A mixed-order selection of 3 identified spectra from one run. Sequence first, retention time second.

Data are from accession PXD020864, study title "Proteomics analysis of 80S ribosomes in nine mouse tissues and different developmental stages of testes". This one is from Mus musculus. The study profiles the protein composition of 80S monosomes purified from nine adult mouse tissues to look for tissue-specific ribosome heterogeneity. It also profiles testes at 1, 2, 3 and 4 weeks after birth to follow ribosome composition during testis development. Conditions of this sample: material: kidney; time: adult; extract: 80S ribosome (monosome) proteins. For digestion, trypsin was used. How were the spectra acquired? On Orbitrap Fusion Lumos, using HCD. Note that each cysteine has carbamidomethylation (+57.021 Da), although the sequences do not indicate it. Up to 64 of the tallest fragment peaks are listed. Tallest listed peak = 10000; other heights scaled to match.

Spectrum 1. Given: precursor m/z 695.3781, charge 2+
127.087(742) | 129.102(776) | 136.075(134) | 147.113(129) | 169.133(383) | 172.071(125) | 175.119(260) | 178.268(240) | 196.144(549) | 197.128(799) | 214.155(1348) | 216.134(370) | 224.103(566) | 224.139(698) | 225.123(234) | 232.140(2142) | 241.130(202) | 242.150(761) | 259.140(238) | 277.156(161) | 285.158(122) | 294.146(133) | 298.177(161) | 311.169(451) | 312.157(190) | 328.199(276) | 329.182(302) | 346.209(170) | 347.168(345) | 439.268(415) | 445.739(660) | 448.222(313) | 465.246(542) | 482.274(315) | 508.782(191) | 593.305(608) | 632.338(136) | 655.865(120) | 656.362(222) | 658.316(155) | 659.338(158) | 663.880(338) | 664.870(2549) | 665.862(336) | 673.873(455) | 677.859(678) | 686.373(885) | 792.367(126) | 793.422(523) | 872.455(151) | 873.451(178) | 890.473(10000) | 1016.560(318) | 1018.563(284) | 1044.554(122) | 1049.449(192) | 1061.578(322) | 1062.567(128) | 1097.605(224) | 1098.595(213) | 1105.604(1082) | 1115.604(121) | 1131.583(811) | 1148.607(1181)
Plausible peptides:
- QLSK(carb)PVTFVDGR (90%)
Annotated peaks:
  169.13 int(PV-CO)
  175.12 y1
  197.13 int(PV)
  214.16 a2
  224.14 b2-H2O
  225.12 b2-NH3
  232.14 y2
  241.13 int(SK(carb)-H2O)
  242.15 b2
  259.14 int(SK(carb))
  298.18 int(PVT)
  311.17 b3-H2O
  312.16 b3-NH3
  329.18 b3
  347.17 y3
  445.74 y8^2
  482.27 b4-H2O
  593.31 y5
  659.34 int(PVTFVD)
  686.37 precursor-H2O^2
  793.42 y7
  873.45 y8-NH3
  890.47 y8
  1044.55 y9-NH3
  1061.58 y9
  1131.58 y10-NH3
  1148.61 y10
Elution time: 53.5 minutes

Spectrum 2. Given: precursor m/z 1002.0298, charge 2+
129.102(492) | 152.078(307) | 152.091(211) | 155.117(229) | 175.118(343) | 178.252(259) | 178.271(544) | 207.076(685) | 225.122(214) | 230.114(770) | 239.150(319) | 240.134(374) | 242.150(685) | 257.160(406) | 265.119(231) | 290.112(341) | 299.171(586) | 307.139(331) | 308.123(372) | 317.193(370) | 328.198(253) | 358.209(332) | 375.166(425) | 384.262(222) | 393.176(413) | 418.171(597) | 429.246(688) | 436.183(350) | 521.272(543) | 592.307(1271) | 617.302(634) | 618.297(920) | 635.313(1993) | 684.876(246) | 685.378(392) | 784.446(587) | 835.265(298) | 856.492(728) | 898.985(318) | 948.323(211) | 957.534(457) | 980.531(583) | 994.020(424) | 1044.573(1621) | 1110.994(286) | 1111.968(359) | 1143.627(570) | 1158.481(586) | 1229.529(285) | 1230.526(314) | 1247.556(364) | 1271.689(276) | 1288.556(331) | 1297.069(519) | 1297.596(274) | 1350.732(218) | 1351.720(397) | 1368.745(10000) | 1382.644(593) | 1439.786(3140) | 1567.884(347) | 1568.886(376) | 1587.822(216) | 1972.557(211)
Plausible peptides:
- (carb)-YTQKAPQVSTPTLVEAAR (90%)
Annotated peaks:
  175.12 y1
  207.08 b1
  230.11 int(TQ)
  257.16 int(QK)
  290.11 b2-H2O
  308.12 b2
  317.19 y3
  328.20 int(QKA)
  358.21 int(TQK)
  418.17 b3-H2O
  429.25 int(TQKA)
  436.18 b3
  617.30 b5-H2O
  618.30 b5-NH3
  635.31 b5
  684.88 y13^2
  685.38 y13^2 13C
  784.45 y15^2
  856.49 y8
  898.99 y17^2
  957.53 y9
  1044.57 y10
  1143.63 y11
  1271.69 y12
  1350.73 y13-H2O
  1351.72 y13-NH3
  1368.75 y13
  1439.79 y14
  1567.88 y15
  1568.89 y15 13C
Elution time: 57.1 minutes

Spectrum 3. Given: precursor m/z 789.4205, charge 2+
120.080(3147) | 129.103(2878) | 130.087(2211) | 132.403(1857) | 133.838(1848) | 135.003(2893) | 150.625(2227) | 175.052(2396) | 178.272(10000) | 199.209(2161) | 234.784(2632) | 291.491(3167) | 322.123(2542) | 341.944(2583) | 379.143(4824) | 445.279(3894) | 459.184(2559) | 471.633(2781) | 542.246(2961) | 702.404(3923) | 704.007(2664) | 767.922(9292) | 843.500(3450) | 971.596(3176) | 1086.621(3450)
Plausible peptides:
- (carb)-MFGIDKDAIVQAVK (90%)
Annotated peaks:
  120.08 Imm-F
  129.10 y1-H2O
  130.09 y1-NH3
  175.05 b1
  322.12 b2
  379.14 b3
  445.28 y4
  702.40 y13^2
  843.50 y8
  971.60 y9
  1086.62 y10
Elution time: 76.4 minutes